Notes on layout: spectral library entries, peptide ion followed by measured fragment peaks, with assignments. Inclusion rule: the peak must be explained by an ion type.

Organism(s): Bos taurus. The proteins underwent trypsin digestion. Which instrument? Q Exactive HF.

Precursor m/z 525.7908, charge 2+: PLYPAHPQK
m/z=84.081; ab=2.9; ann=K-NH3 immonium
m/z=86.097; ab=7.7; ann=L/I immonium
m/z=110.072; ab=10.3; ann=H immonium
m/z=129.102; ab=3.9; ann=y1-H2O
m/z=130.087; ab=1.6; ann=y1-NH3
m/z=136.076; ab=12.0; ann=Y immonium
m/z=147.113; ab=2.7; ann=y1
m/z=183.149; ab=100.0; ann=a2
m/z=198.123; ab=1.2; ann=internal PQ-CO
m/z=211.144; ab=97.3; ann=b2
m/z=226.118; ab=11.8; ann=internal PQ
m/z=235.119; ab=2.7; ann=internal HP
m/z=258.145; ab=1.9; ann=y2-NH3
m/z=261.122; ab=1.3; ann=internal YP
m/z=275.171; ab=3.4; ann=y2
m/z=306.156; ab=12.6; ann=internal PAH
m/z=339.191; ab=6.6; ann=y6^2+
m/z=354.215; ab=3.3; ann=y3-H2O
m/z=372.224; ab=39.4; ann=y3
m/z=374.207; ab=14.6; ann=b3
m/z=420.723; ab=6.7; ann=y7^2+
m/z=452.732; ab=1.2; ann=b8^2+
m/z=469.219; ab=12.7; ann=internal YPAH
m/z=491.272; ab=4.2; ann=y4-H2O
m/z=509.284; ab=7.2; ann=y4
m/z=531.266; ab=2.0; ann=internal PAHPQ
m/z=542.299; ab=1.2; ann=b5
m/z=580.318; ab=3.8; ann=y5
m/z=660.349; ab=1.5; ann=y6-NH3
m/z=677.372; ab=52.6; ann=y6
m/z=679.355; ab=5.0; ann=b6
m/z=823.415; ab=1.6; ann=y7-NH3
m/z=840.436; ab=33.1; ann=y7
m/z=953.519; ab=8.4; ann=y8
Reliability: near certain, 99%

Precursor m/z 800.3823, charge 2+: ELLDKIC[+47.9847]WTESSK
m/z=129.102; ab=49.0; ann=y1-H2O
m/z=130.085; ab=10.2; ann=y1-NH3
m/z=147.113; ab=30.4; ann=y1
m/z=215.139; ab=48.2; ann=a2
m/z=234.145; ab=26.4; ann=y2
m/z=243.134; ab=28.7; ann=b2
m/z=244.129; ab=16.7; ann=internal DK
m/z=321.177; ab=100.0; ann=y3
m/z=356.222; ab=11.3; ann=b3
m/z=357.213; ab=13.7; ann=internal LDK
m/z=432.212; ab=12.8; ann=b7^2+
m/z=450.218; ab=37.1; ann=y4
m/z=453.239; ab=10.9; ann=b4-H2O
m/z=551.266; ab=89.4; ann=y5
m/z=694.413; ab=25.0; ann=b6-H2O
m/z=712.417; ab=15.9; ann=b6
m/z=737.343; ab=38.5; ann=y6
m/z=888.336; ab=12.0; ann=y7
m/z=1244.533; ab=19.0; ann=y10
m/z=1357.626; ab=13.9; ann=y11
Reliability: very likely, 90%